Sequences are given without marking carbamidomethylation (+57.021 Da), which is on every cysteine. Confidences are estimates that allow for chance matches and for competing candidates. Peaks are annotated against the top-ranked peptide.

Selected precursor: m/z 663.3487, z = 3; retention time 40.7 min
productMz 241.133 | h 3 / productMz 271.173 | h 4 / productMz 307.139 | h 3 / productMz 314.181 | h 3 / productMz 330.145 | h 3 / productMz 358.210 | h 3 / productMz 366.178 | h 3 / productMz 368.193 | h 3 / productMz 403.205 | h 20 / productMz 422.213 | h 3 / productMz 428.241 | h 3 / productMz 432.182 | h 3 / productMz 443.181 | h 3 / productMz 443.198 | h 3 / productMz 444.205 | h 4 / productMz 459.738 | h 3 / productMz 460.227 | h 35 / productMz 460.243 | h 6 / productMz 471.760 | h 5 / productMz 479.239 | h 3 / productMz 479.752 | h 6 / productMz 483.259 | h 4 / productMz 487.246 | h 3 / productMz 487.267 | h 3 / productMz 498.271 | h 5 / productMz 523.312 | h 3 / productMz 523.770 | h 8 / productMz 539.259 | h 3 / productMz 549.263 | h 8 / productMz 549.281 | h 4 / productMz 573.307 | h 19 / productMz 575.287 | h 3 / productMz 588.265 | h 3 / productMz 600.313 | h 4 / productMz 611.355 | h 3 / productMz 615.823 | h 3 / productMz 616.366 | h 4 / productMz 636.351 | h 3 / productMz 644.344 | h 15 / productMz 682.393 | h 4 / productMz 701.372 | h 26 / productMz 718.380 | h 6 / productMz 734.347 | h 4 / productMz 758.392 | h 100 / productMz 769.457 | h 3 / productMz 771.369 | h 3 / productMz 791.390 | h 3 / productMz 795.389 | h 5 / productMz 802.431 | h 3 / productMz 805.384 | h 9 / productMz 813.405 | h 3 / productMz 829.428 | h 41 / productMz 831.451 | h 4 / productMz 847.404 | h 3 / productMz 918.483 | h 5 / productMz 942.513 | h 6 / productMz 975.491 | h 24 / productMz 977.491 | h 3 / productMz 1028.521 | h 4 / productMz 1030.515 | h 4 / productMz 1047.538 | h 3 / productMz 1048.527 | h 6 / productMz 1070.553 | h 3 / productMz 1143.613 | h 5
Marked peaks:
- 403.205: y4
- 443.198: y5-NH3
- 460.227: y5
- 471.760: y11 2+
- 549.263: b6
- 573.307: y6
- 644.344: y7
- 701.372: y8
- 734.347: b9
- 758.392: y9
- 805.384: b10
- 829.428: y10
- 942.513: y11
- 975.491: b12
- 1028.521: b13-H2O
Proposed sequence: TAGYGVGGAALGALAGGAIGGNGR
Reliability: 99%
Close rivals: none
Molecular formula: C84H138N28O28
Precursor error: +0.4 ppm
Bond coverage: 12 of 23
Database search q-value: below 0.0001
Protein: Lipoprotein, hypothetical (BruAb1_1740, Q57BC6)
Location: 28-51
Order not shown by the fragments: T1-V6, G7-A9, L11-G12, G21-R24

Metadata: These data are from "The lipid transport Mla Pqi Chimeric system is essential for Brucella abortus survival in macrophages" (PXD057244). Taxon: Brucella abortus. Experimental condition: material: cell lysate; extract: Strep-tag affinity pull-down of MpcA (MagStrep XT beads). enzyme=trypsin. Acquisition instrument: timsTOF Pro.